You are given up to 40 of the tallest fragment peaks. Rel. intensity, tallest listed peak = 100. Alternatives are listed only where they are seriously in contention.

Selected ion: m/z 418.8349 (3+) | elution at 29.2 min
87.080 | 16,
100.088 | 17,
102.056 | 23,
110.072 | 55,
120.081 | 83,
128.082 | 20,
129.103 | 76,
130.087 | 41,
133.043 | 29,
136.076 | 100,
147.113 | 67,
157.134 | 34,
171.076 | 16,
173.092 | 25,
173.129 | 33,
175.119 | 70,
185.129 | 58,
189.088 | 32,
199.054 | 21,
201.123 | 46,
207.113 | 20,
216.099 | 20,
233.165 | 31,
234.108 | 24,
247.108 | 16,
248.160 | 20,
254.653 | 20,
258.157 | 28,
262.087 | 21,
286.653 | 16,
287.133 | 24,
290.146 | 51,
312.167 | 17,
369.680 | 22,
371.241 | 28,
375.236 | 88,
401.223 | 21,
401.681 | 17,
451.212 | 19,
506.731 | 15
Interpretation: C[+57.0215]EYDDHIM[+15.9949]R
Probability correct: 0.90
Not ruled out: none close
Formula: C50H75N15O19S2
Mass error: +1.9 ppm
Share of listed intensity explained: 31%
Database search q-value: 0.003
From protein: NADH dehydrogenase [ubiquinone] 1 beta subcomplex subunit 7 (ndub-7, P90789)
Protein's organism: Caenorhabditis elegans
Observed mass: 1253.483 Da
Residues the ladder does not order: C1-Y3, H6-M8
What each peak is:
imm(Y): 136.076
y1: 175.119
imm(H): 110.072
a1: 133.043
y2-CH4SO: 258.157
y3-CH4SO: 371.241
imm(E): 102.056
y6-CH4SO 2+: 369.680
a2: 262.087
y4-CH4SO 2+: 254.653
y6 2+: 401.681
y4 2+: 286.653

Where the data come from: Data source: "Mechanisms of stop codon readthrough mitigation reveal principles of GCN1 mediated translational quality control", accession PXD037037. Organisms in this study: Caenorhabditis elegans and Homo sapiens. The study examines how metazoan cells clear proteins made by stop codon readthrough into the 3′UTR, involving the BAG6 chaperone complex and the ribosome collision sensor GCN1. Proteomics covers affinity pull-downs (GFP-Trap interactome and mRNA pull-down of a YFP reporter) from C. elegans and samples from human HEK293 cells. Proteolysis: trypsin. The fragmentation method was HCD, and the measurements were made on Q Exactive HF.